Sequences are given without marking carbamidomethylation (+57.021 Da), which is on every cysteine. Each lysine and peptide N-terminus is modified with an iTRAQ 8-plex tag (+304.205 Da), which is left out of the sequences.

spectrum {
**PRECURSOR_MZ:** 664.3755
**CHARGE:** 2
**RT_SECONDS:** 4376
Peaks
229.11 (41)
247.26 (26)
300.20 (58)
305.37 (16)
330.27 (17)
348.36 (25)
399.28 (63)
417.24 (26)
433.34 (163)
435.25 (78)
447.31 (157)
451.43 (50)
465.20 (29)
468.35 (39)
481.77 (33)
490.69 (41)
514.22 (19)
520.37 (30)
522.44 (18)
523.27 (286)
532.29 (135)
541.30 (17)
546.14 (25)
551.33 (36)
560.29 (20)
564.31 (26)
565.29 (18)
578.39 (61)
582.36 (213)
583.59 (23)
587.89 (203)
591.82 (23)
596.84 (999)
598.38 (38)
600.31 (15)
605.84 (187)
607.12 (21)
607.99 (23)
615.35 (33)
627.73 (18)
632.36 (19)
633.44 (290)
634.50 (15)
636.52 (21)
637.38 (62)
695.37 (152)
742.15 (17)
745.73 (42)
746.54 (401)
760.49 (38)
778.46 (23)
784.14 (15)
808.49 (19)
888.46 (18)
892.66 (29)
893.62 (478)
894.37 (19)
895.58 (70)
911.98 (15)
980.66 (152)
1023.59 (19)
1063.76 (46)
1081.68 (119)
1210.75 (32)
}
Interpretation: QSILFSTEV
Estimated probability: 99%
Modifications: only the fixed ones | Molecular formula: C53[13C]7H98N13[15N]O19 | Intensity explained: 44% | Bonds covered: 8 of 8 | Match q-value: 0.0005 | Residues the ladder does not order: none
Fragment matches: y2 (247.26), y3 (348.36), y4 (435.25), y5 (582.36), y6 (695.37), y8 (895.58), b1 (433.34), b2 (520.37), b3 (633.44), b4 (746.54), b5 (893.62), b6 (980.66), b7 (1081.68), b8 (1210.75), y2-H2O (229.11), y4-H2O (417.24), y5-H2O (564.31), b3-H2O (615.35), b7-H2O (1063.76), b3 M+1 (634.50)

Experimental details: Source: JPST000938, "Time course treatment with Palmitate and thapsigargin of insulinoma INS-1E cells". The sample is from Rattus rattus. Sample conditions: material: INS-1E insulinoma cells; strain: INS-1E. The proteins underwent trypsin digestion. Acquisition: CID on LTQ Orbitrap Velos. Fragment tolerance: 0.5 m/z.